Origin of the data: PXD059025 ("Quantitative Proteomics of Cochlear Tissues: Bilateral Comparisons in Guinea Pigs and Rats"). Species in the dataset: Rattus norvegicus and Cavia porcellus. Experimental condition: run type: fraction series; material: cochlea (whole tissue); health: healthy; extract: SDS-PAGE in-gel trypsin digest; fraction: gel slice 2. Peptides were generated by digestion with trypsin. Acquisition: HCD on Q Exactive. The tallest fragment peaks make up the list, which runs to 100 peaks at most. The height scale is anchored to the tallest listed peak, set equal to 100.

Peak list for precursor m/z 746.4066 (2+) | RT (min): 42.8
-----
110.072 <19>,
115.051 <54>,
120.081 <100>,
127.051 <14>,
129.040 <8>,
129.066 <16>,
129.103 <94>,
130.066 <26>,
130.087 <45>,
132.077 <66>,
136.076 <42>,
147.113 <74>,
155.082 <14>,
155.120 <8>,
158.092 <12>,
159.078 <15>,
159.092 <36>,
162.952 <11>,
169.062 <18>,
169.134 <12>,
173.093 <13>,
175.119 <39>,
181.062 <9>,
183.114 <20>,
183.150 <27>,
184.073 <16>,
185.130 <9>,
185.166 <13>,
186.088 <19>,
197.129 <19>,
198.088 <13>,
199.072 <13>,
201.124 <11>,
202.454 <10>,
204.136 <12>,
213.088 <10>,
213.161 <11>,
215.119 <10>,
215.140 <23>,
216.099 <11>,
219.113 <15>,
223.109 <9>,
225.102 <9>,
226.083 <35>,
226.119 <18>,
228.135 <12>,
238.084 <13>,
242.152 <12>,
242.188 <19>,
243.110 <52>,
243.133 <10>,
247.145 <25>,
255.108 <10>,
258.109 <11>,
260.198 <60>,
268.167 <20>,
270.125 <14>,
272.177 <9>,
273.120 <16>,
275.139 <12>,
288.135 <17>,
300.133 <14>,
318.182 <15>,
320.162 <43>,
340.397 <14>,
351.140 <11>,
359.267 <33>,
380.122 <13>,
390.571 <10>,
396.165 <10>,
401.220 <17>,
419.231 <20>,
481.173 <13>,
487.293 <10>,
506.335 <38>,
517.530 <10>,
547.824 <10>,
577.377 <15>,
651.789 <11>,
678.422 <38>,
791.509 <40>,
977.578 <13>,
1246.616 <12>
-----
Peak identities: 120.081 [imm(F)]; 129.103 [y1-H2O]; 147.113 [y1]; 260.198 [y2]; 243.110 [b2]; 130.087 [y1-NH3]; 320.162 [int. TAF]; 791.509 [y7]; 506.335 [y4]; 678.422 [y6]; 159.092 [imm(W)]; 226.083 [b2-NH3]; 359.267 [y3]; 419.231 [int. TAFV]; 242.188 [y2-H2O]; 401.220 [int. TWL]; 273.120 [int. GNT]; 577.377 [y5]; 318.182 [int. AFV]; 300.133 [b3]; 977.578 [y8]; 396.165 [b4-H2O]; 215.119 [a2]; 255.108 [int. GNT-H2O]; 225.102 [b2-H2O]
Candidate sequences:
- NQGNTWLTAFVLK 50%
- GGQGNTWLTAFVLK 30%
- (cam)-GQGNTWLTAFVLK 5%
The fragments do not clearly separate these candidates.